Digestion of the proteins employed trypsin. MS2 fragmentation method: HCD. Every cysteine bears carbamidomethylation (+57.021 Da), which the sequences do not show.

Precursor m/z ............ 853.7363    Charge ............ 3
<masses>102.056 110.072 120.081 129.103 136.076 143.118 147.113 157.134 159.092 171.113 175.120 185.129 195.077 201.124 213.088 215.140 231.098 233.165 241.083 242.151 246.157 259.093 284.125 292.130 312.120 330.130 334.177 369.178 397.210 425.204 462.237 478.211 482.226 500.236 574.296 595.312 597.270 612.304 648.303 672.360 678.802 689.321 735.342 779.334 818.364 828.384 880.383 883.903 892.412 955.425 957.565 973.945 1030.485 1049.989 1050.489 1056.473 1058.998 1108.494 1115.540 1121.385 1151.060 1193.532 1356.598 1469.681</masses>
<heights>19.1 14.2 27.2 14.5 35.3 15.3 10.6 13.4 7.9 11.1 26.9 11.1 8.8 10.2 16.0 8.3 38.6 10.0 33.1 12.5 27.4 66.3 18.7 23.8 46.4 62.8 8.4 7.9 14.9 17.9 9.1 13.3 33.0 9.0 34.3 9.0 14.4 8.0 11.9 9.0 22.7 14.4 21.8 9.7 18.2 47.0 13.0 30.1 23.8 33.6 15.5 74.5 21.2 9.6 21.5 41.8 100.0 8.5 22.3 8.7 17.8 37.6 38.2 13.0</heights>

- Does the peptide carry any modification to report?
  None.

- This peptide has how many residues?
  21 residues in total.

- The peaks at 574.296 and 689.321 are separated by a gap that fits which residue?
  Observed 115.025, residue mass 115.027, matched to aspartate (D).

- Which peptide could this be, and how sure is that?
  EEALGLYQWIYHTHEDAQEAR (99%)

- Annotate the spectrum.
  175.120 = y1 | 246.157 = y2 | 574.296 = y5 | 689.321 = y6 | 818.364 = y7 | 955.425 = y8 | 478.211 = y8++ | 1056.473 = y9 | 1193.532 = y10 | 597.270 = y10++ | 1356.598 = y11 | 678.802 = y11++ | 1469.681 = y12 | 735.342 = y12++ | 828.384 = y13++ | 892.412 = y14++ | 973.945 = y15++ | 1030.485 = y16++ | 1058.998 = y17++ | 1115.540 = y18++ | 1151.060 = y19++ | 259.093 = b2 | 330.130 = b3 | 500.236 = b5 | 883.903 = y14-NH3++ | 1049.989 = y17-H2O++ | 1050.489 = y17-NH3++ | 241.083 = b2-H2O | 312.120 = b3-H2O | 425.204 = b4-H2O | 482.226 = b5-H2O | 595.312 = b6-H2O | 102.056 = a1 | 231.098 = a2 | 143.118 = int LG-CO | 157.134 = int AL-CO | 171.113 = int LG | 185.129 = int AL | 242.151 = int ALG | 292.130 = int YQ | 334.177 = int GLY | 462.237 = int GLYQ | 110.072 = immonium H | 136.076 = immonium Y | 159.092 = immonium W

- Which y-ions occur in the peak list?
  y1, y2, y5, y6, y7, y8, y9, y10, y11, y12, y13, y14, y15, y16, y17, y18 and y19.

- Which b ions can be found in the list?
  b2, b3 and b5.

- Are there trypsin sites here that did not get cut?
  It has none.

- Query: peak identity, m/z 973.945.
  Ion y15++ is the peak at m/z 973.945: the last 15 residues (YQWIYHTHEDAQEAR), charge 2+.